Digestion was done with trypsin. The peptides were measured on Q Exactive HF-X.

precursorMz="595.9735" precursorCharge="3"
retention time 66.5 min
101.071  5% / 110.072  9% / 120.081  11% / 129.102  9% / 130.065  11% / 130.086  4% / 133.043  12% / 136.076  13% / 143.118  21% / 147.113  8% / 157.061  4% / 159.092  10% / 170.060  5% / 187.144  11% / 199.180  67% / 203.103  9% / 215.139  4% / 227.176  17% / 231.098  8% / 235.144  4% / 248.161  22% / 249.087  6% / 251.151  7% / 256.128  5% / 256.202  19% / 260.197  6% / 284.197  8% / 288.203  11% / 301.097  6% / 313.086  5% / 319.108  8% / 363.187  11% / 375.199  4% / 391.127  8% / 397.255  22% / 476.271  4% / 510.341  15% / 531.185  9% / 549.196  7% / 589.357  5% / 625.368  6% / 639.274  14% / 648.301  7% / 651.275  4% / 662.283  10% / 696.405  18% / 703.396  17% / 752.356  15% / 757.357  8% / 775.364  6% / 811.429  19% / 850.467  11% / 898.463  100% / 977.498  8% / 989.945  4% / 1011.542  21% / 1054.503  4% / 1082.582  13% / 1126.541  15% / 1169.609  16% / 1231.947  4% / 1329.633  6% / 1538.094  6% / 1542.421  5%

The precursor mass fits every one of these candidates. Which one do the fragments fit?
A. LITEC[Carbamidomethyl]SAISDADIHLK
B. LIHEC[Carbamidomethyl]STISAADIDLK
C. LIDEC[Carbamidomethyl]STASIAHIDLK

Result: A, LITEC[Carbamidomethyl]SAISDADIHLK.

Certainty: confident, 99%
Peak assignments: y1 (147.113) | y2 (260.197) | y3 (397.255) | y4 (510.341) | y5 (625.368) | y6 (696.405) | y7 (811.429) | y8 (898.463) | y9 (1011.542) | y10 (1082.582) | y11 (1169.609) | y12 (1329.633) | b2 (227.176) | b7 (775.364) | y1-H2O (129.102) | y1-NH3 (130.086) | b7-H2O (757.357) | a2 (199.180) | IT-CO internal (187.144) | TE-CO internal (203.103) | IT internal (215.139) | TE internal (231.098) | IH internal (251.151) | C[Carbamidomethyl]SA-H2O internal (301.097) | C[Carbamidomethyl]SA internal (319.108) | TEC[Carbamidomethyl] internal (391.127) | immonium H (110.072) | immonium C(cam) (133.043)